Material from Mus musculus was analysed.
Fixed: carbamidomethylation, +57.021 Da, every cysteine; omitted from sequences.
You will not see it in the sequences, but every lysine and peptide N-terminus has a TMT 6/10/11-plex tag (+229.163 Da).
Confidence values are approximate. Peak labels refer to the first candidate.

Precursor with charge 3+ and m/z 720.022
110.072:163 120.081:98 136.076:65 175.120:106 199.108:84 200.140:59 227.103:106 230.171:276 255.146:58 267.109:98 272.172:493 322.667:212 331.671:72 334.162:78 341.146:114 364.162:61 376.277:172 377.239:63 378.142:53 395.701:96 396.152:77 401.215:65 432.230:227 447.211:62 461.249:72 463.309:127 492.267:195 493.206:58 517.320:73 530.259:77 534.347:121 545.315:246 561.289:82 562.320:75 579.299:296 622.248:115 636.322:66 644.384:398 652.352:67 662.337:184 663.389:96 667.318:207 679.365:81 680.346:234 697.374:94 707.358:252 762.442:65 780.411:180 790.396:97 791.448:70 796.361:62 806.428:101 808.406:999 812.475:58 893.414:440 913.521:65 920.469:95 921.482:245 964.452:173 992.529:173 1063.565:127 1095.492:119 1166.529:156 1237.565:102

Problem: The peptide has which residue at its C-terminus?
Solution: Arginine (R).

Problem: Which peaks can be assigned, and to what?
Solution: 175.12 is y1 | 272.17 is y2 | 401.22 is y3 | 530.26 is y4 | 667.32 is y5 | 334.16 is y5^2+ | 796.36 is y6 | 893.41 is y7 | 447.21 is y7^2+ | 964.45 is y8 | 1095.49 is y9 | 1166.53 is y10 | 1237.57 is y11 | 377.24 is b1 | 492.27 is b2 | 579.30 is b3 | 680.35 is b4 | 808.41 is b5 | 921.48 is b6 | 992.53 is b7 | 1063.57 is b8 | 255.15 is y2-NH3 | 561.29 is b3-H2O | 662.34 is b4-H2O | 652.35 is a4 | 780.41 is a5 | 199.11 is internal PE-CO | 227.10 is internal PE | 267.11 is internal EH | 364.16 is internal PEH | 378.14 is internal EHE-H2O | 396.15 is internal EHE | 493.21 is internal PEHE | 622.25 is internal PEHEE | 110.07 is imm(H) | 120.08 is imm(F) | 230.17 is cleaved tag

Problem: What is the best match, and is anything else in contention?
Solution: FN(+0.98)STQIAAMAPEHEEPR [99%]

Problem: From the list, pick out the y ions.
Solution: y1, y2, y3, y4, y5, y6, y7, y8, y9, y10 and y11.

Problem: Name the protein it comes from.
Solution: Glucoside xylosyltransferase 1 (Gxylt1, Q3UHH8), residues 200 to 216.